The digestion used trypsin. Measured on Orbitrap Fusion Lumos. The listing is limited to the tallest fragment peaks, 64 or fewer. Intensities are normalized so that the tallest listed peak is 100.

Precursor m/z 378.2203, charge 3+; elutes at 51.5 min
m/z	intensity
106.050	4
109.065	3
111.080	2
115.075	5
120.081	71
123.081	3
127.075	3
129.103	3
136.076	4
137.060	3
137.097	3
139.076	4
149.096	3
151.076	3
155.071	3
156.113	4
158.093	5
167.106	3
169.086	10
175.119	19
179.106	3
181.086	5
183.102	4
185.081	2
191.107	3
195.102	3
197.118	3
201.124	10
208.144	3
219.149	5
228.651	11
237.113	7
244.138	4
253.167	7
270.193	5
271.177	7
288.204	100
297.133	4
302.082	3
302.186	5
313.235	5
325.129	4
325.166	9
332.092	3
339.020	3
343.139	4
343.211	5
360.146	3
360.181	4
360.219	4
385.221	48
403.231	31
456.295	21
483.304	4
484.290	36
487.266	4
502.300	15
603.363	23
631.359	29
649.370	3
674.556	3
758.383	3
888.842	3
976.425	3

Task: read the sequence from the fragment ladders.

Given a precursor m/z of 378.2203 and a charge of 3+, the neutral mass equals 1131.639 Da.

y ladder (C-terminus first), start = water + proton (19.018):
y1 175.119: +156.101 = R
y2 288.204: +113.085 = L/I
y3 403.231: +115.027 = D
y4 502.300: +99.069 = V
y5 649.370: +147.070 = F
How far from the last y ion to MH+? 483.28 = residues left unassigned

b series, N-terminal residue first, counted from a proton (1.007):
b2 270.193: +269.186 = a mass that would fit L/I + R
b3 385.221: +115.028 = D
b4 484.290: +99.069 = V
b5 631.359: +147.069 = F

Partial sequence: <gap 269.186>DVFVDLR. Each L may be isoleucine.

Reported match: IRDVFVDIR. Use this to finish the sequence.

- IR: calculated 269.185, observed 269.186
Calculated mass 1131.640 Da; observed 1131.639 Da.

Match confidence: 0.99
Peak annotations:
- imm(F), 120.08
- y1-NH3+, 158.09
- y1+, 175.12
- b2-NH3+, 253.17
- b2+, 270.19
- y2-NH3+, 271.18
- y2+, 288.20
- b3+, 385.22
- y3+, 403.23
- a4+, 456.30
- b4+, 484.29
- y4+, 502.30
- a5+, 603.36
- b5+, 631.36
- y5+, 649.37